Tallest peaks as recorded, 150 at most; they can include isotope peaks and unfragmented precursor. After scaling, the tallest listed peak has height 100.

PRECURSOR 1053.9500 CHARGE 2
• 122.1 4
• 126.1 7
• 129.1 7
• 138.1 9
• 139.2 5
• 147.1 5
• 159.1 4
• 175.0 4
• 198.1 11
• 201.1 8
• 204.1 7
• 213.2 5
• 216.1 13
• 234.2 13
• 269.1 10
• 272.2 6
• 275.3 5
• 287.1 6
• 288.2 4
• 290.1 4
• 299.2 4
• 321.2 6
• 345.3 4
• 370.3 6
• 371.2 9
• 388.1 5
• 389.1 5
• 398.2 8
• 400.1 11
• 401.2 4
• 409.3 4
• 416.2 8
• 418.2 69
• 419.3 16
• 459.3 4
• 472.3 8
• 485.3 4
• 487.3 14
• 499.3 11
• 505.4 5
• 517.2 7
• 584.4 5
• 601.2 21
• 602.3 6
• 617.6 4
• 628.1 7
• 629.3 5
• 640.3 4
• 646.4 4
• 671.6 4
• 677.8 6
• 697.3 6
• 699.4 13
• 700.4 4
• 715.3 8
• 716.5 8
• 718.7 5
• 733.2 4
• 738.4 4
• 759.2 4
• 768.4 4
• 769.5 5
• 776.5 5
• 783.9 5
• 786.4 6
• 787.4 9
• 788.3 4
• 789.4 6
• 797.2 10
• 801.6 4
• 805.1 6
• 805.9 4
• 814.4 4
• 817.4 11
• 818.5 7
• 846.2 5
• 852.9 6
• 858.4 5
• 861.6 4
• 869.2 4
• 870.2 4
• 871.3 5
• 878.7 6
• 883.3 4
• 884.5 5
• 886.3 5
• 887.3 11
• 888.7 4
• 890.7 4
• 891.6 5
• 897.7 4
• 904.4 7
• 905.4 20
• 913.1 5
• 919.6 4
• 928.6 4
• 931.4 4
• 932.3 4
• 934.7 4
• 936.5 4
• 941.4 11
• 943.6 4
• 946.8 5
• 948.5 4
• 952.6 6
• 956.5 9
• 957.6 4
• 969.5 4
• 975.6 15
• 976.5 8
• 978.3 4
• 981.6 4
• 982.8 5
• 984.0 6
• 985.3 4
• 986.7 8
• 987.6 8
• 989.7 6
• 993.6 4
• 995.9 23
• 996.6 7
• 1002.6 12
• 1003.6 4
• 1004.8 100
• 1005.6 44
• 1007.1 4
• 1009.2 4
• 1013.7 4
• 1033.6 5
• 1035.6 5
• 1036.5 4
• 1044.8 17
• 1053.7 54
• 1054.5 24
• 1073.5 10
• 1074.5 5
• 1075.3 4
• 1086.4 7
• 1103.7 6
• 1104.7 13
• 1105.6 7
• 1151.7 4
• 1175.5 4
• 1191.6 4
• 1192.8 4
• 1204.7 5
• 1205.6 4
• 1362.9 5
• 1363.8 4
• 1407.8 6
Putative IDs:
* AGSAETESATKASTDNS[+79.9663]PSSK at M+1, highly likely, 90%
Chemical formula: C79H133N24O41P; Theoretical neutral mass: 2104.8798 Da; Share of listed intensity explained: 45%; Cleavages seen: 16 of 20; Neutral mass: 2105.885 Da (M+1 peak)
Matched peaks: p-H3PO4++ (1004.8), y4 (418.2), y6-H3PO4 or y11++ (601.2), b10 (905.4), p-H2O++ (1044.8), y4 isotope (419.3), y10-H3PO4 (975.6), y5-H3PO4 (487.3), y6 (699.4), y2 (234.2), b12 (1104.7), b3 (216.1), y9 (1002.6), b6-H2O (499.3), b10-H2O (887.3), b3-H2O (198.1), y8-H3PO4 (817.4), y16-H3PO4++ or y7-NH3 (797.2), b4-H2O (269.1), y10 (1073.5), b8-H2O (715.3), y10-H3PO4 isotope (976.5), b5 (416.2), b5-H2O (398.2), y9-H3PO4 (904.4), b6 (517.2), b12 isotope (1105.6), y8-H3PO4 isotope (818.5), y3 (321.2), y11-H3PO4 (1103.7), b4 (287.1), b15 (1407.8), y1 (147.1), b11 (1033.6), y10 isotope (1074.5), y12-H3PO4 (1204.7), b8 (733.2), y9 isotope (1003.6), y7 (814.4), b7 (646.4), y12-H3PO4 isotope (1205.6), y6 isotope (700.4), b13 (1191.6)

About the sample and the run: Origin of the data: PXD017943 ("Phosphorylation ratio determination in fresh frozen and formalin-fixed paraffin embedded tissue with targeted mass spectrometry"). This one is from Homo sapiens. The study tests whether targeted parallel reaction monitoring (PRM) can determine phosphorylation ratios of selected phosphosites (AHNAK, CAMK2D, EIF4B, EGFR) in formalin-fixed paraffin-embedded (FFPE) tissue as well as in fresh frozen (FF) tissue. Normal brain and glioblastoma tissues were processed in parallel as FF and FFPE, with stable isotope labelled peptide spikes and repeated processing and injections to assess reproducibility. The sample: material: formalin-fixed paraffin-embedded brain tissue; clinical group: normal brain. Acquired on Orbitrap Fusion Lumos. The fragment scans are low resolution (about ±0.5 m/z).